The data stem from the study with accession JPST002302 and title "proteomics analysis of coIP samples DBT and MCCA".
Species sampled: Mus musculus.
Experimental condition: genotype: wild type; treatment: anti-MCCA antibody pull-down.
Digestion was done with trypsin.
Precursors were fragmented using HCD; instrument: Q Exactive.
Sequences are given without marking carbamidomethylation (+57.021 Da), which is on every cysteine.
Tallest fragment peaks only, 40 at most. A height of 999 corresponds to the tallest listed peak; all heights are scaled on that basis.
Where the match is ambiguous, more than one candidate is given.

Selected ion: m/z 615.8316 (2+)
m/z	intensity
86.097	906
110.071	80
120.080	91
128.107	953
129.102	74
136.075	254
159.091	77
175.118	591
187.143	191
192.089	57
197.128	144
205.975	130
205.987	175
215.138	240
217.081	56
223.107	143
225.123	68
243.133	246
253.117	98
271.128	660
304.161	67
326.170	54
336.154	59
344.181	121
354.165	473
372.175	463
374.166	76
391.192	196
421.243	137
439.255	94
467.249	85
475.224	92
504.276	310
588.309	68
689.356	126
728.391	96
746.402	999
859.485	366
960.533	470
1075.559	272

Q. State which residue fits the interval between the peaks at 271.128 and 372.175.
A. Delta = 101.047; match: threonine (T) (residue mass 101.048).

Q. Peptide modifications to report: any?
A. Yes. The peptide carries the following: acetylation on the N-terminus.

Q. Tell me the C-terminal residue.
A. Arginine (R)

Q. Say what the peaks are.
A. 86.097 -> imm L/I, 128.107 -> a1, 175.118 -> y1, 187.143 -> internal-TI-CO, 197.128 -> internal-TI-H2O, 215.138 -> internal-TI, 217.081 -> internal-DT, 243.133 -> a2, 253.117 -> b2-H2O, 271.128 -> b2, 344.181 -> a3, 354.165 -> b3-H2O, 372.175 -> b3, 374.166 -> y3-NH3, 391.192 -> y3, 421.243 -> y7-H2O^2, 467.249 -> b4-H2O, 504.276 -> y4, 728.391 -> y6-H2O, 746.402 -> y6, 859.485 -> y7, 960.533 -> y8, 1075.559 -> y9

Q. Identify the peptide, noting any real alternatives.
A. (ac)-IDTIEIITDR (90%)